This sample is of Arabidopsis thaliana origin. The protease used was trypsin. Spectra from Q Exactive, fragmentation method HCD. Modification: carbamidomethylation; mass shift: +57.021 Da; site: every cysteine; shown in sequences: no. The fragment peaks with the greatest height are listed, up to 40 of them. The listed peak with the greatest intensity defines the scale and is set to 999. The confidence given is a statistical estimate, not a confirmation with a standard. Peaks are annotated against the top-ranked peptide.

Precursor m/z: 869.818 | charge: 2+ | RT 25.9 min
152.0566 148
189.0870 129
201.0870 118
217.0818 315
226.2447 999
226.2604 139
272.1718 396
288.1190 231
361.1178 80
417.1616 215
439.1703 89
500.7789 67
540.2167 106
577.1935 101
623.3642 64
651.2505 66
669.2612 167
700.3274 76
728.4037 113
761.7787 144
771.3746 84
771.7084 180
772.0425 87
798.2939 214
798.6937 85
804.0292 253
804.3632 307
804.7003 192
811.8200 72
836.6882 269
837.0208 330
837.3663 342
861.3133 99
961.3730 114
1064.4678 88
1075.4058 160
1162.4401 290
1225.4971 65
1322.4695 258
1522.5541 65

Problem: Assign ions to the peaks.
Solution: a2 = 189.0870, EA internal = 201.0870, b2 = 217.0818, y2 = 272.1718, b3 = 288.1190, AEC internal = 361.1178, b4 = 417.1616, y3 = 439.1703, y4 = 540.2167, b5 = 577.1935, y5-H2O = 651.2505, y5 = 669.2612, y6-H3PO4 = 700.3274, y12^2 = 761.7787, y7 = 961.3730, y9-H3PO4 = 1064.4678, y8 = 1075.4058, y9 = 1162.4401, y10 = 1322.4695, y12 = 1522.5541

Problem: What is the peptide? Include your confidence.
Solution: SEAECSNYEETS[+79.9663]PR [firm]

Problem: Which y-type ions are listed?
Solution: y2, y3, y4, y5, y7, y8, y9, y10 and y12.

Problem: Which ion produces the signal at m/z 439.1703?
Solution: The annotation at m/z 439.1703 is y3, which stands for the last 3 residues (SPR), charge 1+.

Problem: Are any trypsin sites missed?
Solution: No, none.

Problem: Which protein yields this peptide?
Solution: Sn1-specific diacylglycerol lipase alpha (AXX17_At3g14600, A0A178VMV7), residues 459 to 472; the same sequence is also encoded elsewhere (other genes: 4).